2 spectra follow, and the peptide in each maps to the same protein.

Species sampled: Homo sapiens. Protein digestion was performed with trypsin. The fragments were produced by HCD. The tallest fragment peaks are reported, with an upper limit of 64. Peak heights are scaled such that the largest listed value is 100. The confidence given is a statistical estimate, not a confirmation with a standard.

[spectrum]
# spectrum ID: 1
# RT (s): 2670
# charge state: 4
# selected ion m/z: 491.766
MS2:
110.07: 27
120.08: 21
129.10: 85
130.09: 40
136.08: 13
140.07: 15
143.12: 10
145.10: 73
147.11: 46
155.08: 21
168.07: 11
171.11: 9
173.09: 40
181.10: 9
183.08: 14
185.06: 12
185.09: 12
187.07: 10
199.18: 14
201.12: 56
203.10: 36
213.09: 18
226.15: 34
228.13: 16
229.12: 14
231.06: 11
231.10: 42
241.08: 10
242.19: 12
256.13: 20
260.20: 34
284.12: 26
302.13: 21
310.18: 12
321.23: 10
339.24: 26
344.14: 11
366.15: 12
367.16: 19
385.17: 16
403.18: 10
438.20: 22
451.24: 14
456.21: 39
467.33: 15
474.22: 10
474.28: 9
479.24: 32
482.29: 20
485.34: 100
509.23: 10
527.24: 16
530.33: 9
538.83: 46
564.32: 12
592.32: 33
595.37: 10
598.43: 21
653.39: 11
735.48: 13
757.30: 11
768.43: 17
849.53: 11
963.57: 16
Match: TATEAADDIINNHLPKLK
Certainty: 99%
Other possibilities: nothing close
Ions assigned:
485.34 → y4
129.10 → y1-H2O
145.10 → a2
201.12 → internal DI-CO
538.83 → y9++
147.11 → y1
231.10 → internal TE
173.09 → b2
130.09 → y1-NH3
456.21 → b5-H2O
203.10 → internal TE-CO
260.20 → y2
226.15 → internal PK
479.24 → internal INNH
110.07 → Imm-H
339.24 → internal LPK
284.12 → internal ATE-H2O
598.43 → y5
302.13 → internal ATE
155.08 → b2-H2O
256.13 → b3-H2O
482.29 → y8++
213.09 → internal TE-H2O
963.57 → y8
527.24 → b6-H2O
228.13 → internal IN
385.17 → b4-H2O
467.33 → y4-H2O
229.12 → internal DI
735.48 → y6
242.19 → y2-H2O
757.30 → b8-H2O
849.53 → y7
231.06 → internal DD
344.14 → internal DDI
187.07 → internal AD
595.37 → y10++
474.22 → b5
403.18 → b4

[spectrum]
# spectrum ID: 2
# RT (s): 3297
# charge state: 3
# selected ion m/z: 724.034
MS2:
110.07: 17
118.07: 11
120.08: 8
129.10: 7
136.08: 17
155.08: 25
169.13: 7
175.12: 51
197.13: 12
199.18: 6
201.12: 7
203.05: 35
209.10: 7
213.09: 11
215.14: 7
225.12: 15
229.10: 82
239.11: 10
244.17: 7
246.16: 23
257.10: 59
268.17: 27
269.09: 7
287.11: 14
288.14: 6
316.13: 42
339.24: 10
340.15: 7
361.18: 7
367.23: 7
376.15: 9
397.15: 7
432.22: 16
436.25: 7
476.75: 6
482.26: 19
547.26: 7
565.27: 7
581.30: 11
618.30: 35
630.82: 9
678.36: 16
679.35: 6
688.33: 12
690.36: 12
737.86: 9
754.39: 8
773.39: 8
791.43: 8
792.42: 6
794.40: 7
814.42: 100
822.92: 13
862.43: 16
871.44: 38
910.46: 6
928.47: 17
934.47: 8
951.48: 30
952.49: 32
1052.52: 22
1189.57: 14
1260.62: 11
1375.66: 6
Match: (ac)-C(cam)ILPGLVDAHTHPVWAGER
Certainty: 99%
Other possibilities: nothing close
Ions assigned:
814.42 → y7
175.12 → y1
316.13 → b2
871.44 → y16++
203.05 → b1
618.30 → y5
952.49 → y8 iso1
951.48 → y8
268.17 → internal LPG
155.08 → internal PG
1052.52 → y9
482.26 → internal PGLVD
110.07 → Imm-H
678.36 → b6-H2O
432.22 → y4
862.43 → y16-H2O++
1189.57 → y10
822.92 → y15++
688.33 → y12++
197.13 → internal PV
1260.62 → y11
581.30 → y16+++
239.11 → internal HT
737.86 → y13++
630.82 → y11++
361.18 → y3
169.13 → internal PV-CO
565.27 → b5-H2O
367.23 → internal PGLV
794.40 → y14++
209.10 → internal AH
1375.66 → y12
288.14 → a2
910.46 → b8

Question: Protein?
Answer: Probable imidazolonepropionase (AMDHD1, Q96NU7).

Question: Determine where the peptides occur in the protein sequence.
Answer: CILPGLVDAHTHPVWAGER (78-96), TATEAADDIINNHLPKLK (199-216).

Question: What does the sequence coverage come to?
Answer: Residues covered: 37; residues in the protein: 426; coverage: 9%.